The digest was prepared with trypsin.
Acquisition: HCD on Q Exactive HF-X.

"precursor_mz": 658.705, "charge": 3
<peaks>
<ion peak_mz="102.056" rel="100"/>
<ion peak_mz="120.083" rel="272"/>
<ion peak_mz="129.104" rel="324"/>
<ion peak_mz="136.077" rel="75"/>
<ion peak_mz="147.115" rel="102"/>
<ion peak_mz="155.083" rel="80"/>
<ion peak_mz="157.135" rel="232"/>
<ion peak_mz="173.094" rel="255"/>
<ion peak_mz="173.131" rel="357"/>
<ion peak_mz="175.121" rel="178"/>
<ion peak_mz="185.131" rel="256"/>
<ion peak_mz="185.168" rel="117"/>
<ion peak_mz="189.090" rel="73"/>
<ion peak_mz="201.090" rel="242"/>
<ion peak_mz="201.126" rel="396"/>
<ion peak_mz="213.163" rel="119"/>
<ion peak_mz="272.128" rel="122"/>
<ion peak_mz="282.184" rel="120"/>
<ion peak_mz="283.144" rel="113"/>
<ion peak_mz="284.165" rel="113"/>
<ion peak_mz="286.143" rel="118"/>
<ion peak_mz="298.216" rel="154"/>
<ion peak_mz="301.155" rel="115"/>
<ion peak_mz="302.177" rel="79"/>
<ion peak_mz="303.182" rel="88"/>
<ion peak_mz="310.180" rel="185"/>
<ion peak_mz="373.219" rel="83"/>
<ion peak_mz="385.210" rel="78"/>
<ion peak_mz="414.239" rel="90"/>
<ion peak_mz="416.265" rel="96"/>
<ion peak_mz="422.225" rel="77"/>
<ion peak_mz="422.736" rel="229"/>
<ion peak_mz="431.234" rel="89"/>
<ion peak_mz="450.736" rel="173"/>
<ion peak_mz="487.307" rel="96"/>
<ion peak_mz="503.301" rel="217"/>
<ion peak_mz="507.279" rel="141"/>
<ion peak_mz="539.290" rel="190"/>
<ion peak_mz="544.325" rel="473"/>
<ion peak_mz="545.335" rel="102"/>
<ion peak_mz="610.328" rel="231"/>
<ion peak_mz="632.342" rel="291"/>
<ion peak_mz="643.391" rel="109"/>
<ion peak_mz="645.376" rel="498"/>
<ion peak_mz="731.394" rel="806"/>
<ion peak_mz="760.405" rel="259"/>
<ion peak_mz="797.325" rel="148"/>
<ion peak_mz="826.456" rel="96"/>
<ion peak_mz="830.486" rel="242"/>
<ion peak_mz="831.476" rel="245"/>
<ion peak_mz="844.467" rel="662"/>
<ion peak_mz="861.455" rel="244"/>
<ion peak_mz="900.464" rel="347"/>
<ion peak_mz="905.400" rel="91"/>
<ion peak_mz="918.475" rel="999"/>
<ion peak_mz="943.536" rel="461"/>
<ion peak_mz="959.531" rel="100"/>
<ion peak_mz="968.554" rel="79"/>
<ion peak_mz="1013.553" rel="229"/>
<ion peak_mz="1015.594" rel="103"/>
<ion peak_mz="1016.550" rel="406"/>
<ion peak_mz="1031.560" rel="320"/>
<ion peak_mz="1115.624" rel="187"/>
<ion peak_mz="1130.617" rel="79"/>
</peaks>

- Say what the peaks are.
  [(175.121, "y1"), (303.182, "y2"), (416.265, "y3"), (487.307, "y4"), (544.325, "y5"), (645.376, "y6"), (760.405, "y7"), (861.455, "y8"), (431.234, "y8^2"), (918.475, "y9"), (1031.560, "y10"), (1130.617, "y11"), (301.155, "b3"), (844.467, "b8"), (422.736, "b8^2"), (943.536, "b9"), (422.225, "y8-H2O^2"), (900.464, "y9-H2O"), (450.736, "y9-H2O^2"), (1013.553, "y10-H2O"), (507.279, "y10-H2O^2"), (283.144, "b3-H2O"), (826.456, "b8-H2O"), (157.135, "int. AL-CO"), (185.131, "int. AL"), (185.168, "int. VL-CO"), (213.163, "int. VL"), (643.391, "int. PFSVLV"), (120.083, "Imm-F")]

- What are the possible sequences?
  DGKPFSVLVLGTDTGALQR
Confidence: near certain, 99%
Other candidates: none close

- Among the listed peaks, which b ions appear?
  b3, b8 and b9.